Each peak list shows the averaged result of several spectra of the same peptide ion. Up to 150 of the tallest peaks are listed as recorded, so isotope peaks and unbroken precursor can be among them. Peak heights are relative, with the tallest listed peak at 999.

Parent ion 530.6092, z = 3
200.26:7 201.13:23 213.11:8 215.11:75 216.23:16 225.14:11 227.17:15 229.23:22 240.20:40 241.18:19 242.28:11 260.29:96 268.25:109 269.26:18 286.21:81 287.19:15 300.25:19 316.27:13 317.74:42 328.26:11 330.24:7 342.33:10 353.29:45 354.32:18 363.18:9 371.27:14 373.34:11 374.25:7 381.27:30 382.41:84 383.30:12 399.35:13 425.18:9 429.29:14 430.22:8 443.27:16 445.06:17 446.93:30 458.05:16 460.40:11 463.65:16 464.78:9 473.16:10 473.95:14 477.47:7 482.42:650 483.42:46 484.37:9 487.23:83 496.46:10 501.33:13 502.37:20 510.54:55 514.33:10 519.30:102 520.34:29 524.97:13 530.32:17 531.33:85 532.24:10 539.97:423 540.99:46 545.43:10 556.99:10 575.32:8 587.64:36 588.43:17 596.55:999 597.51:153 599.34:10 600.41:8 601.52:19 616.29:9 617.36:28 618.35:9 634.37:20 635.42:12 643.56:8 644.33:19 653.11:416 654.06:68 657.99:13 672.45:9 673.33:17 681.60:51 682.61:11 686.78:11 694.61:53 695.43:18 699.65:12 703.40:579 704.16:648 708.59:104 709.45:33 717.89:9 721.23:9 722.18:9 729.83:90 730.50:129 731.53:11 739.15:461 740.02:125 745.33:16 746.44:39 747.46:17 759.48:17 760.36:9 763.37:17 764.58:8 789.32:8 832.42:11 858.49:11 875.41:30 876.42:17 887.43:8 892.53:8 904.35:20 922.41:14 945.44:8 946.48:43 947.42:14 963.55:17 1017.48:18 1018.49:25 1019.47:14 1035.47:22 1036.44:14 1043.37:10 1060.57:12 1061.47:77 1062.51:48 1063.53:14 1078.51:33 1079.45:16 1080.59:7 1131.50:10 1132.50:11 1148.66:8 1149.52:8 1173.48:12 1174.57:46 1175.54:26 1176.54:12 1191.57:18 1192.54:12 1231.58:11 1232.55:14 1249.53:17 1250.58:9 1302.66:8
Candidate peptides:
* LATIIDAEEDSTRR (secure, 99%)
Modifications: none
Formula: C65H112N20O26
Calculated mass: 1588.8057 Da
Explained intensity: 61%
Protein match: Enterobactin synthase component F (entF, P11454)
Location: 1038-1051
Protein's organism: Escherichia coli
Stretches of unproven order: S11-R13
Ion assignments: y10^2 596.55, y8^2 482.42, y12^2 703.40, y13^2 739.15, y9^2 539.97, y11^2 653.11, b3-18 268.25, b13^2 708.59, y4 519.30, y4^2 260.29, y13-18^2 729.83, y6^2 382.41, b3 286.21, y9-17 1061.47, y9-17 iso1 1062.51, y10-17 1174.57, y8-17 946.48, y5^2 317.74, y6-17 746.44, y9 1078.51, b4-18 381.27, y7-17 875.41, y7^2 446.93, y4 iso1 520.34, y5-17 617.36, y10-17 iso1 1175.54, y4-17 502.37, y6-17 iso1 747.46, y7-17 iso1 876.42, y9 iso1 1079.45, y8-17 iso1 947.42, y5-17 iso1 618.35

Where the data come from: This one is from Escherichia coli. The spectra were recorded with HCD fragmentation. Fragment masses are of low resolution, good to about 0.5 m/z.